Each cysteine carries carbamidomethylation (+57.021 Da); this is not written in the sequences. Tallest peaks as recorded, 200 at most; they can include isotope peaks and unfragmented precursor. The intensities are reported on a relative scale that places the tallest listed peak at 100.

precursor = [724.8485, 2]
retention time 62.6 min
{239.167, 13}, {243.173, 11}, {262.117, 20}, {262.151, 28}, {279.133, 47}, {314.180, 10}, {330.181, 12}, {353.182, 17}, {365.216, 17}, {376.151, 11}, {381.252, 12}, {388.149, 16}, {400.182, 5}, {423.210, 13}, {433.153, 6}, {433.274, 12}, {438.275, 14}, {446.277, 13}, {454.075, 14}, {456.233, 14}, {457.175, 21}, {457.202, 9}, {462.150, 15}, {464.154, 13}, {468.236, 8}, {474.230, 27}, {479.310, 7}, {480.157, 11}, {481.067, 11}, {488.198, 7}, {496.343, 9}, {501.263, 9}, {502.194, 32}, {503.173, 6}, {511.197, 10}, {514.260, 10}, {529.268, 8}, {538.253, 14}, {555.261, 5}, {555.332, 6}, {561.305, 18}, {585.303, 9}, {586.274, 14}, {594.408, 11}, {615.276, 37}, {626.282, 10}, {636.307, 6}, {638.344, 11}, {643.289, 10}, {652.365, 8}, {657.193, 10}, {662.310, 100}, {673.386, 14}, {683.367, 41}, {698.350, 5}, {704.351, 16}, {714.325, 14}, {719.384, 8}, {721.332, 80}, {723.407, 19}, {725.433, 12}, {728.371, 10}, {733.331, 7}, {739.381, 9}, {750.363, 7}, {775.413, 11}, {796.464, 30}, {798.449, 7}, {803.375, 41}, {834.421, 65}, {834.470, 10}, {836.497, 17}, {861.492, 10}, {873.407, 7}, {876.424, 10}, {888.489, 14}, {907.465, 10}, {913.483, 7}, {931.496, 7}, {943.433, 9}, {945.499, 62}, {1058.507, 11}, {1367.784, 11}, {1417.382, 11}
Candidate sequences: {"(pyro)-QEFNLLCDWIK": "confident, 99%"}
Elemental formula: C67H97N15O19S
Monoisotopic mass: 1447.6806 Da
Bonds covered: 6 of 10
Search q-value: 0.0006
Neutral mass: 1447.682 Da
Assignments:
721.332	y5+
834.421	y6+
615.276	b5+
502.194	b4+
561.305	y4+
388.149	b3+
446.277	y3+
243.173	y2-NH3+
728.371	b6+

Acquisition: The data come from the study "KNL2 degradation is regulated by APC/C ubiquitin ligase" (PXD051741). The biological material was derived from Arabidopsis thaliana. The study asks how the kinetochore protein KNL2 is degraded in Arabidopsis and tests the role of the APC/C ubiquitin ligase. Tagged KNL2 was affinity-purified from Arabidopsis suspension cells, and the co-purified proteins were identified by gel-based LC-MS/MS to find interaction partners, including ubiquitin-pathway proteins. Sample conditions: extract: IgG bead affinity purification, in-gel tryptic digest. Proteolytic enzyme: trypsin. Which instrument? maXis.